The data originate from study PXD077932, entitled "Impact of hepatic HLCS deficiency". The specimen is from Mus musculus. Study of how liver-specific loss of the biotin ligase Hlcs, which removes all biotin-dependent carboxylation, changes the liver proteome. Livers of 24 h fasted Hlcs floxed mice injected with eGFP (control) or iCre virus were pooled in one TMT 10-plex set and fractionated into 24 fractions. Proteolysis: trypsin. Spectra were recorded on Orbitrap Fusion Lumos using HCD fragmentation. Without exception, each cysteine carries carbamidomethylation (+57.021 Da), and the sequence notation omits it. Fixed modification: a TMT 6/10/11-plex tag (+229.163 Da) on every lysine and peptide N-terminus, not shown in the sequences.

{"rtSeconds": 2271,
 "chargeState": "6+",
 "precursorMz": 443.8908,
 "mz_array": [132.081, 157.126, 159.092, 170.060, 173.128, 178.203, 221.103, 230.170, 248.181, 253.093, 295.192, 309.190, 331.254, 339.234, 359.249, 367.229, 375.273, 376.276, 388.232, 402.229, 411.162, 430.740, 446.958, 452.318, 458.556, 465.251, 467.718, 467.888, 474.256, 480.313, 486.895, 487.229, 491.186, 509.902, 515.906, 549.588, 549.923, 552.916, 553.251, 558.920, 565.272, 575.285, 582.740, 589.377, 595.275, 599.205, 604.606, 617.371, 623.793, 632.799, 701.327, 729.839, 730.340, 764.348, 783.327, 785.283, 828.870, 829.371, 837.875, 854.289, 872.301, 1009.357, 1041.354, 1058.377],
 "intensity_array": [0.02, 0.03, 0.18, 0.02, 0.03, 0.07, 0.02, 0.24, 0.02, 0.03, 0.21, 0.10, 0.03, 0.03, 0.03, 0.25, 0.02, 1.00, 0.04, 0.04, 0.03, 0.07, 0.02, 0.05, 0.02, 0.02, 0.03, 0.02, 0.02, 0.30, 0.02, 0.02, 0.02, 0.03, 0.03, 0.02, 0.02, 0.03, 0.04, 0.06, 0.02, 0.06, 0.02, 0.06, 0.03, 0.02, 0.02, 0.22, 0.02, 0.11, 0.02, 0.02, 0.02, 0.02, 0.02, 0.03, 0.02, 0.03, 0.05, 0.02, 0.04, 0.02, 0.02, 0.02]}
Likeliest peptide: HLHWGSSDDHGSEHTVDGVK, confident, 99%
Mods: only the fixed ones
Mass error: +0.9 ppm
Explained intensity: 76%
Protein match: Carbonic anhydrase 3 (Ca3, P16015)
Organism: Mus musculus
Termini: one end was not made by the enzyme
Residues the ladder does not order: S7-D8, T15-V19
Peak identities: {"376.28": "y1", "480.31": "b2", "367.23": "b1", "230.17": "cleaved tag", "617.37": "b3", "159.09": "W immonium", "632.80": "b9^2", "309.19": "b3^2", "430.74": "b5^2", "589.38": "a3", "575.29": "b8^2", "558.92": "b13^3", "837.88": "b13^2", "452.32": "a2", "402.23": "b4^2", "339.23": "a1", "411.16": "int. HGSE", "359.25": "y1-17", "829.37": "b13-18^2 13C", "515.91": "b12^3", "253.09": "int. DH", "487.23": "b11^3 13C", "764.35": "b12-18^2", "465.25": "b6-18^2", "701.33": "b10^2", "828.87": "b13-18^2", "604.61": "b14^3", "623.79": "b9-18^2", "474.26": "b6^2", "730.34": "b11^2 13C", "467.89": "b10^3", "486.90": "b11^3", "729.84": "b11^2"}